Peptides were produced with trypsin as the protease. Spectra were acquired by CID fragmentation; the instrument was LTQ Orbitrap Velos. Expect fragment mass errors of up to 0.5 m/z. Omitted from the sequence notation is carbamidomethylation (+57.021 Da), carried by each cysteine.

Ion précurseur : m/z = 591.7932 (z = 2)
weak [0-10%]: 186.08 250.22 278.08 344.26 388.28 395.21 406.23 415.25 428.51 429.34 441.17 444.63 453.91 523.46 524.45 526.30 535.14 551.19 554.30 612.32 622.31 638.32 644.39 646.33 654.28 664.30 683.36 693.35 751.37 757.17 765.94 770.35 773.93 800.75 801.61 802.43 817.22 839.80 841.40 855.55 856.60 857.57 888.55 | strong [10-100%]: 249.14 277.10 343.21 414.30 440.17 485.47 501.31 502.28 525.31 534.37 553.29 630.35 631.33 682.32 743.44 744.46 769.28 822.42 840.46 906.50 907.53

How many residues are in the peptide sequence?
Its length is 10 residues.

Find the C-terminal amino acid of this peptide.
Residue: arginine (R).

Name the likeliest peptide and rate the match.
FEYLESAPAR [99%]

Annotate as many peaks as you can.
249.14 [a2+] | 277.10 [b2+] | 343.21 [y3+] | 414.30 [y4+] | 415.25 [y4+ iso1] | 440.17 [b3+] | 441.17 [b3+ iso1] | 501.31 [y5+] | 502.28 [y5+ iso1] | 525.31 [a4+] | 553.29 [b4+] | 554.30 [b4+ iso1] | 612.32 [y6-H2O+] | 630.35 [y6+] | 631.33 [y6+ iso1] | 664.30 [b5-H2O+] | 682.32 [b5+] | 683.36 [b5+ iso1] | 743.44 [y7+] | 744.46 [y7+ iso1] | 751.37 [b6-H2O+] | 769.28 [b6+] | 770.35 [b6+ iso1] | 822.42 [b7-H2O+] | 840.46 [b7+] | 841.40 [b7+ iso1] | 888.55 [y8-H2O+] | 906.50 [y8+] | 907.53 [y8+ iso1]